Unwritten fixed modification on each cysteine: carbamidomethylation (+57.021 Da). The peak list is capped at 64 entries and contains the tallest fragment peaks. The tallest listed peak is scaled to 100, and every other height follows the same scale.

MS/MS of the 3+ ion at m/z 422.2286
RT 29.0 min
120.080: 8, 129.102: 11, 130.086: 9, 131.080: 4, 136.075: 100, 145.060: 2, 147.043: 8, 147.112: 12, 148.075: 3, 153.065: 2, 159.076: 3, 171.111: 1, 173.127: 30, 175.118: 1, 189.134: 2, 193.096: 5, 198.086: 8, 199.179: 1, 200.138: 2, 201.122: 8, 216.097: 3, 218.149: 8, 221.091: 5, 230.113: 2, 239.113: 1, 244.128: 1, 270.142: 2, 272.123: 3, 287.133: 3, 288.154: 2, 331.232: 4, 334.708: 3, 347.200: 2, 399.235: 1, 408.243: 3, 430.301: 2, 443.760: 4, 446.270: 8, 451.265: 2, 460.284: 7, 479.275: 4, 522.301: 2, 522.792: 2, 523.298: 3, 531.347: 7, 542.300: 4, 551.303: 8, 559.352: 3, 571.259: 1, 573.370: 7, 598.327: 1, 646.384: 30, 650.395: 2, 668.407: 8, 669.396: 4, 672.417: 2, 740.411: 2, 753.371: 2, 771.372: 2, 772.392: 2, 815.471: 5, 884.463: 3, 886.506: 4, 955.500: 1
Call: YGSAAFHTVLAK (0.99)
Explained intensity: 65%; Bond coverage: 11 of 11; Protein match: Conserved Edge Expressed protein (cee-1, Q19824); Position in protein: 141-152
Identified fragments: Imm-F 120.080; y1-H2O 129.102; y1-NH3 130.086; SA-CO internal 131.080; Imm-Y 136.075; GS internal 145.060; y1 147.112; SA internal 159.076; a2 193.096; GSA-H2O internal 198.086; y2-H2O 200.138; y2-NH3 201.122; GSA internal 216.097; y2 218.149; b2 221.091; SAA internal 230.113; HT internal 239.113; GSAA internal 287.133; y3 331.232; y6^2 334.708; y7-H2O^2 399.235; y7^2 408.243; y4 430.301; y8^2 443.760; HTVL internal 451.265; y9^2 479.275; y10^2 522.792; y5 531.347; y11-H2O^2 542.300; y11^2 551.303; y6-H2O 650.395; y6 668.407; y7 815.471; y8 886.506

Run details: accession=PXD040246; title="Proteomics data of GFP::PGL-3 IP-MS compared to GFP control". Taxonomy: Caenorhabditis elegans. Sample conditions: material: embryos; treatment: heat stress (26 °C); extract: GFP-Trap immunoprecipitation. The digestion used trypsin. The measurements used Orbitrap Exploris 480 as the mass spectrometer and HCD for fragmentation.